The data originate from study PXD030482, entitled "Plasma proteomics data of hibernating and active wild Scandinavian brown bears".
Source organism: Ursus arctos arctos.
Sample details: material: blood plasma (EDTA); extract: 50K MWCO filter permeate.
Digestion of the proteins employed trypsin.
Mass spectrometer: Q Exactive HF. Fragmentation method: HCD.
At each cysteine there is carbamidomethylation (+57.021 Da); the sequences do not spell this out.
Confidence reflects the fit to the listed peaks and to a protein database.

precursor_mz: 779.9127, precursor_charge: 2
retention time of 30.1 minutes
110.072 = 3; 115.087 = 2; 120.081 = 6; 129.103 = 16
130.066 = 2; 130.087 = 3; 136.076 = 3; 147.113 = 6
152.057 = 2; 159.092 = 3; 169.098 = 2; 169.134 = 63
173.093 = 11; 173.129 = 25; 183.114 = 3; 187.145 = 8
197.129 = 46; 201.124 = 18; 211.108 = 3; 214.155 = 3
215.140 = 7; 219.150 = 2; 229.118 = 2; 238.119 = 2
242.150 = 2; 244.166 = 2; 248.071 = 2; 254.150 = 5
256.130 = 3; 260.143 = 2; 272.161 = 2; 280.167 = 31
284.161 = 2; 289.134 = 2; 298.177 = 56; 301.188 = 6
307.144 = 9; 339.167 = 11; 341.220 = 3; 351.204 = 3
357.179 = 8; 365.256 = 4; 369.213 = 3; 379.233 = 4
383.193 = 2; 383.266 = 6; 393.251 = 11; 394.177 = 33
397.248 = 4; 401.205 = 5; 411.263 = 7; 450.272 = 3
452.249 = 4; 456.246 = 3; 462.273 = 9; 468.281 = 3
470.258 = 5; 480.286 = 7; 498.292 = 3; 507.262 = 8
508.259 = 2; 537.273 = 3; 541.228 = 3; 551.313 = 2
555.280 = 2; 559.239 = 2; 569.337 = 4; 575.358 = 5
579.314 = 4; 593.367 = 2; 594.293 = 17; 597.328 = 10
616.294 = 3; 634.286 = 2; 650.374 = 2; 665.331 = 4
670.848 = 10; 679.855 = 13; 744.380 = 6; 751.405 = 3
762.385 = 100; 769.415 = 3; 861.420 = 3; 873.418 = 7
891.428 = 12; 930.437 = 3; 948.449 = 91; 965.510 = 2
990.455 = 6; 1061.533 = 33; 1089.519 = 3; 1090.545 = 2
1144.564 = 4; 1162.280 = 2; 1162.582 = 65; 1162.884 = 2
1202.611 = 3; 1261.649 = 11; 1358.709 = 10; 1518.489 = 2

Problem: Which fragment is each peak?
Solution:
y1: 147.113
y2: 307.144
y3: 394.177
y4: 507.262
y5: 594.293
y6: 665.331
y7: 762.385
y8: 891.428
y9: 948.449
y10: 1061.533
y11: 1162.582
y12: 1261.649
y13: 1358.709
y13^2+: 679.855
b2: 201.124
b3: 298.177
b4: 397.248
b5: 498.292
y1-H2O: 129.103
y1-NH3: 130.087
y2-H2O: 289.134
y7-H2O: 744.380
y8-H2O: 873.418
y9-H2O: 930.437
y11-H2O: 1144.564
y13-H2O^2+: 670.848
b2-H2O: 183.114
b3-H2O: 280.167
b4-H2O: 379.233
b5-H2O: 480.286
b6-H2O: 593.367
a2: 173.129
internal PA: 169.098
internal PV-CO: 169.134
internal TL-CO: 187.145
internal PV: 197.129
internal TL: 215.140
internal PAS-H2O: 238.119
internal SC: 248.071
internal TLG-H2O: 254.150
internal PAS: 256.130
internal TLG: 272.161
internal PASI: 369.213
internal TLGE: 401.205
internal LPVT: 411.263
internal PASIS: 456.246
internal PVTLG: 468.281
internal PVTLGE: 597.328

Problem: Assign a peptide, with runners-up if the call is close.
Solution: SLPVTLGEPASISCK (very strong)

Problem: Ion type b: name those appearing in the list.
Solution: b2, b3, b4 and b5.

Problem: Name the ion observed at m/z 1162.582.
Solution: The peak at m/z 1162.582 is the ion y11, which here means the last 11 residues (TLGEPASISCK), charge 1+.

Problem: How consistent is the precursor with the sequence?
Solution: Calculated m/z: 779.9109; error: +2.3 ppm.

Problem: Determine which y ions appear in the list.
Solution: y1, y2, y3, y4, y5, y6, y7, y8, y9, y10, y11, y12 and y13.